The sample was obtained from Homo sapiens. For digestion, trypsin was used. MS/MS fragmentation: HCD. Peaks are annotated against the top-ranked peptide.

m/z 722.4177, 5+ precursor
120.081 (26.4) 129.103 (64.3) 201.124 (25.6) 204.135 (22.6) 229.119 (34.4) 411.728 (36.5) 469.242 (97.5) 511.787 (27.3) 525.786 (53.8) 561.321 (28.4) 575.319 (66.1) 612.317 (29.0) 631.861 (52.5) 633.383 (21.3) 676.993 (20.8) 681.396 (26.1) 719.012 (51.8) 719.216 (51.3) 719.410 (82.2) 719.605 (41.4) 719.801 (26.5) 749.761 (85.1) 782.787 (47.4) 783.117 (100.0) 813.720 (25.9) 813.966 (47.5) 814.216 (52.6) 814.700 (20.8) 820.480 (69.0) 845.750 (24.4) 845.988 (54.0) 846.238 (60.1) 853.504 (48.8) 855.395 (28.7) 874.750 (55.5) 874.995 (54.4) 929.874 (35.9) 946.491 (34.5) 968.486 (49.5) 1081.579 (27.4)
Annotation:
120.08 Imm-F
129.10 y1-H2O+
201.12 a2+
204.14 y2+
229.12 b2+
411.73 b7++
469.24 b8++
525.79 b9++
575.32 b10++
612.32 y5+
631.86 b11++
681.40 b12++
719.01 p-NH3^5
719.22 p-NH3^5 isotope
749.76 y20+++
782.79 y21+++
783.12 y21+++ isotope
820.48 y22+++
853.50 y23+++
968.49 y8+
1081.58 y9+
Top hit: LDKSQIHDIVLVGGSTRIPKIQKLLQDFFNGK (prob. 90%)
Elemental formula: C164H271N45O46
Mass error: +7.5 ppm
Observed mass: 3607.052 Da
Residues the ladder does not order: L1-D2, K3-H7, G13-K23, L25-D27, F28-N30, G31-K32